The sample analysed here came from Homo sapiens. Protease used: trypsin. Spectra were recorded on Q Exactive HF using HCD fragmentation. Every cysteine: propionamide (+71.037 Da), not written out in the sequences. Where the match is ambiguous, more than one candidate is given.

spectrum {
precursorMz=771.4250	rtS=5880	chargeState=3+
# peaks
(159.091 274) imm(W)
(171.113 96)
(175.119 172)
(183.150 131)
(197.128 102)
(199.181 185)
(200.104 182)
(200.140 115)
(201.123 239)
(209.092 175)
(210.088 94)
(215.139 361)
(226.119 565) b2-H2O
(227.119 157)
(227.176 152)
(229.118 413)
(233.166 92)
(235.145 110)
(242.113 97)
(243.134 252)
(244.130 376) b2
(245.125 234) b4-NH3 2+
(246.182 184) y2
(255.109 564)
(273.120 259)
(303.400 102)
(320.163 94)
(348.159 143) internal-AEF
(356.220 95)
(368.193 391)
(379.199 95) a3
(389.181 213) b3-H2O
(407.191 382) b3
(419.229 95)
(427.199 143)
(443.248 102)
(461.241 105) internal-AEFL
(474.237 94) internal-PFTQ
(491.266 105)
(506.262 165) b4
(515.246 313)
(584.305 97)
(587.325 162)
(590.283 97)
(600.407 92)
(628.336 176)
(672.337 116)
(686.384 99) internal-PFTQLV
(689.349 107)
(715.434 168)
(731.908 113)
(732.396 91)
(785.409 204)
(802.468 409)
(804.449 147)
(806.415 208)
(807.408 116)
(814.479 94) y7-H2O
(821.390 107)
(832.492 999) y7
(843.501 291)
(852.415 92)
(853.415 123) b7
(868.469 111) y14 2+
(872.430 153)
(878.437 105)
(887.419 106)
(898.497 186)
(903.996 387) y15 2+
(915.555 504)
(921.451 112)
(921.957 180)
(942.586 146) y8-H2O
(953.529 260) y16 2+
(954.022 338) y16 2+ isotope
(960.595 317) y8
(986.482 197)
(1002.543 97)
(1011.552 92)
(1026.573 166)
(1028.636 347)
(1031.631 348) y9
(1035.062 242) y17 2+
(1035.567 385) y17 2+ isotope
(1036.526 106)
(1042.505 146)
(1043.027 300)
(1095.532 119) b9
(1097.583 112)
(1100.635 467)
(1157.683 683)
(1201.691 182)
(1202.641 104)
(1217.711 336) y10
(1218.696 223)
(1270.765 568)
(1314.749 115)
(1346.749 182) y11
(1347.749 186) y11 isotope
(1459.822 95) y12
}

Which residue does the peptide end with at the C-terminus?
Lysine (K)

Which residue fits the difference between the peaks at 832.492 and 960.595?
For a gap of 128.103, the match is lysine (K), with residue mass 128.095.

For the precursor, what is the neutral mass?
Using (m/z − 1.00728) × 3, the mass is 2311.253 Da.

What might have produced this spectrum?
DKYVAEFLEWAKPFTQLVK [90%]